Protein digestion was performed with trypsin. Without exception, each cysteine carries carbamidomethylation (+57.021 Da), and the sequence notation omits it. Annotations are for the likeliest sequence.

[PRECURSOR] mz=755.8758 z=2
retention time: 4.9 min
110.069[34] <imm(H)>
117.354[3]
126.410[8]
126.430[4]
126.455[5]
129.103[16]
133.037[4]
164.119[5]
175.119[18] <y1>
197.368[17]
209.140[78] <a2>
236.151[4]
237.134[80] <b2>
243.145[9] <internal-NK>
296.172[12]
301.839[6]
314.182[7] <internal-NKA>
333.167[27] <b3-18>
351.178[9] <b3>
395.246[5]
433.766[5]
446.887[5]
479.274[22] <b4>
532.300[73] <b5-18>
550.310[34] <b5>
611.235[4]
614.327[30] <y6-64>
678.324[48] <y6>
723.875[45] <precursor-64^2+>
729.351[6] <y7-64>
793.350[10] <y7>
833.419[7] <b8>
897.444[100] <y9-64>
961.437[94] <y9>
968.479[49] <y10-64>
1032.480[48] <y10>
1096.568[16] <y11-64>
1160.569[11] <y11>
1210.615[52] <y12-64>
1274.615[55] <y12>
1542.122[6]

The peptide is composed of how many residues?
It contains 14 residues.

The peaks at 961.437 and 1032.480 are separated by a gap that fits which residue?
It works out to 71.043, which fits alanine (A) (residue mass 71.037).

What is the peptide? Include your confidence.
- HVNKAPAN[Deamidated]GGELM[Oxidation]R	very high

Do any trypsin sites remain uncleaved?
The missed-cleavage count is 1, with no cut after K4.

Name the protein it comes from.
Fimbrin (SMACR_06170, A0A8S8ZRL9), residues 461 to 474.

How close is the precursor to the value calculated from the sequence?
Since the calculated m/z is 755.8752, the error works out to +0.8 ppm.